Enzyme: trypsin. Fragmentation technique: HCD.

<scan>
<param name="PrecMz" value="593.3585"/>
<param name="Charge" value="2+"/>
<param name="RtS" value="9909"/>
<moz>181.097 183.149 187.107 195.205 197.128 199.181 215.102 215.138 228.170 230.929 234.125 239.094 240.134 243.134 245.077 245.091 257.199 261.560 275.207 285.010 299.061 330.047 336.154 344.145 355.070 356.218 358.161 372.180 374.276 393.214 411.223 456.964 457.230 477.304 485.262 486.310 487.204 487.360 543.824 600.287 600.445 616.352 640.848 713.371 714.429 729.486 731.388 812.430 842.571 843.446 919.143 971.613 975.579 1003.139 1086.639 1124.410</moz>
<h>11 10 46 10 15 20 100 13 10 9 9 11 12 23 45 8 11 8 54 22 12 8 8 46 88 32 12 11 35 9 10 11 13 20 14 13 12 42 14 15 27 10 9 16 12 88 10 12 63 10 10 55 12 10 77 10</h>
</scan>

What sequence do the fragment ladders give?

Precursor (2+) at m/z 593.3585: neutral mass 1184.702 Da.

y ions: C-terminus first, starting mass water plus a proton (19.018):
y2 275.207: +256.189 = tentatively K + K
y3 374.276: +99.069 = V
y4 487.360: +113.084 = L/I
y5 600.445: +113.085 = L/I
y6 729.486: +129.041 = E
y7 842.571: +113.085 = L/I
y8 971.613: +129.042 = E
y9 1086.639: +115.026 = D
Final y -> MH+: 99.07 = V

Stepping through the b ions from the N-terminus, beginning from a proton (1.007):
b2 215.102: +214.095 = a gap (could be D + V, in either order)
b3 344.145: +129.043 = E
b4 457.230: +113.085 = L/I

Partial sequence: VDELELLV<gap 256.189>. L = Leu or Ile.

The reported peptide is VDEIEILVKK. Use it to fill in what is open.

256.189 Da is KK, whose residues add up to 256.190.
Peptide mass: 1184.702 Da (calculated).

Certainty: 0.99
Ions assigned: [(187.107, "a2"), (215.102, "b2"), (215.138, "internal-EI-CO"), (228.170, "internal-VK"), (243.134, "internal-EI"), (245.077, "internal-DE"), (257.199, "y2-H2O"), (275.207, "y2"), (344.145, "b3"), (356.218, "internal-IEI"), (358.161, "internal-DEI"), (374.276, "y3"), (457.230, "b4"), (477.304, "y8-H2O²⁺"), (485.262, "internal-EIEI"), (486.310, "y8²⁺"), (487.204, "internal-DEIE"), (487.360, "y4"), (543.824, "y9²⁺"), (600.445, "y5"), (729.486, "y6"), (842.571, "y7"), (971.613, "y8"), (1086.639, "y9")]